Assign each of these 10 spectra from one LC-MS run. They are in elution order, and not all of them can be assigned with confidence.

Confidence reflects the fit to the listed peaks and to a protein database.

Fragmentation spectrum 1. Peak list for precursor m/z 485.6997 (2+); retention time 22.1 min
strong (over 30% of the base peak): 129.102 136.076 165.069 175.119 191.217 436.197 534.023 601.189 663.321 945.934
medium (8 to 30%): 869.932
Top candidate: M(ox)C(cam)NITC(cam)R 80%
Peak assignments: 175.119 y1 | 436.197 y3 | 663.321 y5

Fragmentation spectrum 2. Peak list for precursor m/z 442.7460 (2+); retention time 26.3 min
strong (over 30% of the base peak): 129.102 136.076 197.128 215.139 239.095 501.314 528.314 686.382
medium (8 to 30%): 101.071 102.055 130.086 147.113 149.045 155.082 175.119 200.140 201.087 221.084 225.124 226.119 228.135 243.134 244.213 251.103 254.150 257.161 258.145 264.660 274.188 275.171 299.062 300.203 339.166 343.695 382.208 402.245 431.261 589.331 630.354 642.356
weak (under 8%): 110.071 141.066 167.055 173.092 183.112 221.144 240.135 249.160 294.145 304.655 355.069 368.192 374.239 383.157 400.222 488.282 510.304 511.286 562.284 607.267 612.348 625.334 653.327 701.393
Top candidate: ELNPGVQK 98%
Modifications: none | Calculated mass: 883.4763 Da | Precursor mass error: +1.3 ppm | Backbone bonds with an ion: 6 of 7 | Residues the ladder does not order: E1-L2
Peak assignments: 101.071 imm. Q | 102.055 a1 | 129.102 y1-H2O | 130.086 y1-NH3 | 147.113 y1 | 215.139 a2 | 225.124 b2-H2O | 243.134 b2 | 254.150 internal PGV | 257.161 y2-H2O | 258.145 y2-NH3 | 264.660 y5^2+ | 275.171 y2 | 339.166 b3-H2O | 368.192 internal NPGV | 374.239 y3 | 382.208 internal LNPG | 431.261 y4 | 511.286 y5-NH3 | 528.314 y5 | 625.334 y6-NH3 | 642.356 y6

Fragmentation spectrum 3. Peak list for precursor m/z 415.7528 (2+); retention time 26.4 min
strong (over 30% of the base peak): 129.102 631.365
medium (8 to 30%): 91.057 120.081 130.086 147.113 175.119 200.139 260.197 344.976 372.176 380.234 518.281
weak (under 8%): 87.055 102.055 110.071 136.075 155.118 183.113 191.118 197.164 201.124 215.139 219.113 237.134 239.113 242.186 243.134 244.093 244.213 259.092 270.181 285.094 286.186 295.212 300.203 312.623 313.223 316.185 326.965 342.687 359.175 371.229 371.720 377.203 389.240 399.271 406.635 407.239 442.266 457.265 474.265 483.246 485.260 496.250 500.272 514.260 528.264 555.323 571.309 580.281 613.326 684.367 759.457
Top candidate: AKLEELK 95%
Modifications: none | Calculated mass: 829.4909 Da | Precursor mass error: +0.2 ppm | Backbone bonds with an ion: 6 of 6 | Residues the ladder does not order: none
Peak assignments: 102.055 imm. E | 129.102 y1-H2O | 130.086 y1-NH3 | 147.113 y1 | 183.113 b2-NH3 | 200.139 b2 | 242.186 y2-H2O | 260.197 y2 | 295.212 b3-H2O | 313.223 b3 | 316.185 y5^2+ | 371.229 y3-H2O | 371.720 y6-NH3^2+ | 372.176 internal LEE | 380.234 y6^2+ | 389.240 y3 | 407.239 parent-NH3^2+ | 442.266 b4 | 485.260 internal LEEL | 500.272 y4-H2O | 518.281 y4 | 571.309 b5 | 631.365 y5 | 759.457 y6

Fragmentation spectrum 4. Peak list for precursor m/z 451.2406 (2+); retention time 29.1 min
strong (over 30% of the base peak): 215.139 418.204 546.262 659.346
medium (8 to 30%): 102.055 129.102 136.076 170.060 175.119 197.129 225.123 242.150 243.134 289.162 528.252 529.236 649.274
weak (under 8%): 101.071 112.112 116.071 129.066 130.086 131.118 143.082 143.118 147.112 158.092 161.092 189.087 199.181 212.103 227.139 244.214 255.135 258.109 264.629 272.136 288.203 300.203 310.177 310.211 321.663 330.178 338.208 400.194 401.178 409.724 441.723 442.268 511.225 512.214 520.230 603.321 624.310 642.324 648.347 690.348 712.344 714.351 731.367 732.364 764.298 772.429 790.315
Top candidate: ELIQENR 98%
Modifications: none | Calculated mass: 900.4665 Da | Precursor mass error: +0.2 ppm | Backbone bonds with an ion: 6 of 6 | Residues the ladder does not order: none
Peak assignments: 101.071 imm. Q | 102.055 a1 | 158.092 y1-NH3 | 175.119 y1 | 215.139 a2 | 225.123 b2-H2O | 242.150 internal IQ | 243.134 b2 | 258.109 internal QE | 264.629 y4-H2O^2+ | 272.136 y2-NH3 | 289.162 y2 | 321.663 y5-NH3^2+ | 330.178 y5^2+ | 338.208 b3-H2O | 400.194 y3-H2O | 401.178 y3-NH3 | 418.204 y3 | 528.252 y4-H2O | 529.236 y4-NH3 | 546.262 y4 | 642.324 y5-NH3 | 659.346 y5 | 772.429 y6

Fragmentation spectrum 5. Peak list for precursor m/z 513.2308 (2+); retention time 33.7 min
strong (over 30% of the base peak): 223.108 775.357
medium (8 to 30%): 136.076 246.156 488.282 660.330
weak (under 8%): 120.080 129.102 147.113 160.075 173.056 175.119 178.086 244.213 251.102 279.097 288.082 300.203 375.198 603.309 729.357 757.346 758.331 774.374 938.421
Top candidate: DKEEYDAR 25%
Peak assignments: 136.076 imm. Y | 175.119 y1 | 246.156 y2

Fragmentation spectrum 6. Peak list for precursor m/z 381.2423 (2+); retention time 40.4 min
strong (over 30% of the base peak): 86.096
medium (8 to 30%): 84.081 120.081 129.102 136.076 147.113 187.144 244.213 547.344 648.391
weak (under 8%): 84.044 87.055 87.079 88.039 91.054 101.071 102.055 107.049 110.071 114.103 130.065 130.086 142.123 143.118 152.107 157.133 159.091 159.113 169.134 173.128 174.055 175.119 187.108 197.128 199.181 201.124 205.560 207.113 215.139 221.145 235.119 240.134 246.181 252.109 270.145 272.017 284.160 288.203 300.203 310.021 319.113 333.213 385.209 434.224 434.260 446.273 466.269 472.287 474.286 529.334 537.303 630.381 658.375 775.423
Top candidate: ITLTSVK 98%
Modifications: none | Calculated mass: 760.4695 Da | Precursor mass error: +0.8 ppm | Backbone bonds with an ion: 6 of 6 | Residues the ladder does not order: none
Peak assignments: 84.081 imm. K-NH3 | 86.096 imm. L/I | 129.102 y1-H2O | 130.086 y1-NH3 | 147.113 y1 | 159.113 internal SV-CO | 187.108 internal SV | 187.144 a2 | 197.128 b2-H2O | 215.139 b2 | 246.181 y2 | 333.213 y3 | 434.260 y4 | 529.334 y5-H2O | 547.344 y5 | 630.381 y6-H2O | 648.391 y6

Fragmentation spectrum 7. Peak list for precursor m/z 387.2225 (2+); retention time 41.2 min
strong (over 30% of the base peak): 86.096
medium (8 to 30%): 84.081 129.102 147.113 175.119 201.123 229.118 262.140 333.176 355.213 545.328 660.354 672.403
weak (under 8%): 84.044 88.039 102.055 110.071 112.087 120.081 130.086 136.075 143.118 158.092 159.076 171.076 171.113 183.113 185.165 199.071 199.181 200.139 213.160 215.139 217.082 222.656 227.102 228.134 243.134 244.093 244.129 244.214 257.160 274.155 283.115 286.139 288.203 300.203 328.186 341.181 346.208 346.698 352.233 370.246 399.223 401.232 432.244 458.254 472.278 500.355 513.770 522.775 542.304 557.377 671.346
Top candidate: LDLVADK 95%
Modifications: none | Calculated mass: 772.4331 Da | Precursor mass error: -3.4 ppm | Backbone bonds with an ion: 6 of 6 | Residues the ladder does not order: none
Peak assignments: 84.081 imm. K-NH3 | 86.096 imm. L/I | 88.039 imm. D | 129.102 y1-H2O | 130.086 y1-NH3 | 143.118 internal VA-CO | 147.113 y1 | 171.113 internal VA | 185.165 internal LV-CO | 201.123 a2 | 213.160 internal LV | 229.118 b2 | 244.129 y2-H2O | 262.140 y2 | 286.139 internal VAD | 328.186 internal DLV | 333.176 y3 | 399.223 internal DLVA | 432.244 y4 | 545.328 y5 | 660.354 y6

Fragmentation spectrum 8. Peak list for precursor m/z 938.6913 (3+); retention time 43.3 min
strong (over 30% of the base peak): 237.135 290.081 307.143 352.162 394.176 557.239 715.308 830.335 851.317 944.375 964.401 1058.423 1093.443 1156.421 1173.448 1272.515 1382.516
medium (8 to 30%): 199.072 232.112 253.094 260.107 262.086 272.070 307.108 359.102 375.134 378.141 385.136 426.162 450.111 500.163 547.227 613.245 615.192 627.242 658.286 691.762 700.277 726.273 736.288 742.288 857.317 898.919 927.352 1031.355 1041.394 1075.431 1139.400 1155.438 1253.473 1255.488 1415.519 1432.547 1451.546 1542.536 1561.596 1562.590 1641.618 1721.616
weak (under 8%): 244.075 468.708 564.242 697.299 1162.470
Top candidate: no confident match

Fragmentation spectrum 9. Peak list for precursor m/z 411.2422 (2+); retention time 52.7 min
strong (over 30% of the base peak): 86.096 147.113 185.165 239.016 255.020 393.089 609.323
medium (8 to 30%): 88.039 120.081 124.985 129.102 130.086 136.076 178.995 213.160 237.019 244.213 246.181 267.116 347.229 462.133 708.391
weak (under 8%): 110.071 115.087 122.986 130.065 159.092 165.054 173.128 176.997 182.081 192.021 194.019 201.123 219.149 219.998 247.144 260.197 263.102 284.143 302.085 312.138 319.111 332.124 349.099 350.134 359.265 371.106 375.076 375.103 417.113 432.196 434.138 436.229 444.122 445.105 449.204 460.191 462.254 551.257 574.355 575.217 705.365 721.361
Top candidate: IVFDSIK 95%
Modifications: none | Calculated mass: 820.4695 Da | Precursor mass error: +0.5 ppm | Backbone bonds with an ion: 6 of 6 | Residues the ladder does not order: none
Peak assignments: 86.096 imm. L/I | 88.039 imm. D | 120.081 imm. F | 129.102 y1-H2O | 130.086 y1-NH3 | 147.113 y1 | 185.165 a2 | 213.160 b2 | 260.197 y2 | 332.124 internal FDS-H2O | 347.229 y3 | 350.134 internal FDS | 449.204 internal VFDS | 462.254 y4 | 609.323 y5 | 708.391 y6

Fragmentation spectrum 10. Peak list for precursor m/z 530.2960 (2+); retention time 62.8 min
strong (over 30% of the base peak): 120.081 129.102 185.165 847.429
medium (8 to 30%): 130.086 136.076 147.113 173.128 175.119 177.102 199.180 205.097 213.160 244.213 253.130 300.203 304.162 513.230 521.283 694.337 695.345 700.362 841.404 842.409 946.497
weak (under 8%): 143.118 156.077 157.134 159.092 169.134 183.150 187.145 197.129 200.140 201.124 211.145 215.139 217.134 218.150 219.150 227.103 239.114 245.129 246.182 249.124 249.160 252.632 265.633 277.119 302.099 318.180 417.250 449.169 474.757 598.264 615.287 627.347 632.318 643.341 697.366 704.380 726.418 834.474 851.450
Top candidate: IVFGIPEER 98%
Modifications: none | Calculated mass: 1058.5760 Da | Precursor mass error: +1.3 ppm | Backbone bonds with an ion: 7 of 8 | Residues the ladder does not order: P6-E7
Peak assignments: 120.081 imm. F | 175.119 y1 | 177.102 internal FG-CO | 183.150 internal IP-CO | 185.165 a2 | 205.097 internal FG | 211.145 internal IP | 213.160 b2 | 227.103 internal PE | 265.633 y4^2+ | 304.162 y2 | 318.180 internal FGI | 417.250 b4 | 513.230 y4-NH3 | 643.341 y5 | 700.362 y6 | 847.429 y7 | 946.497 y8

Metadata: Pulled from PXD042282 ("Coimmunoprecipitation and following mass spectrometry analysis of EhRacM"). Sample origin: Entamoeba histolytica HM-1:IMSS. Protease: trypsin. Data acquired on Orbitrap Fusion Lumos.